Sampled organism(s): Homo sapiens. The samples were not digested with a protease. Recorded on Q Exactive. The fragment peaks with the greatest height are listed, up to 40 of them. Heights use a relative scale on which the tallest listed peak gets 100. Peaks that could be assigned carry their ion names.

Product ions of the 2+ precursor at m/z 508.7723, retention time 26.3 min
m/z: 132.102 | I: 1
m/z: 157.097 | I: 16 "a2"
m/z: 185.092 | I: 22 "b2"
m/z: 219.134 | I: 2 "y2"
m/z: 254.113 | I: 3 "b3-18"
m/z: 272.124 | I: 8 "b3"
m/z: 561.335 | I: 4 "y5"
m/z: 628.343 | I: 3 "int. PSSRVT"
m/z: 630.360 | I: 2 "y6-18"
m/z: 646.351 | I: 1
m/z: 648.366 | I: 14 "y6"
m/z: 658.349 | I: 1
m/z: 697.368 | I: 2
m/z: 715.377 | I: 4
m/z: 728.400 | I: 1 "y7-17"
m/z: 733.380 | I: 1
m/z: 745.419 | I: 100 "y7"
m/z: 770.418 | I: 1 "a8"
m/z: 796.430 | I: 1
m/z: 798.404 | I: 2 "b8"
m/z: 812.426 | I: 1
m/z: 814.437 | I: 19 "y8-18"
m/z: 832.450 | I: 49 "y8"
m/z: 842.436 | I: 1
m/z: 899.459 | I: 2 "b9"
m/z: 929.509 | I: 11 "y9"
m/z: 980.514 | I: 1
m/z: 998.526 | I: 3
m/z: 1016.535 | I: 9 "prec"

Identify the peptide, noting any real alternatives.
SPSPSSRVTV - 99%

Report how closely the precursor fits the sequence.
The theoretical m/z is 508.7722, which gives an error of +0.2 ppm.

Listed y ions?
y2, y5, y6, y7, y8 and y9.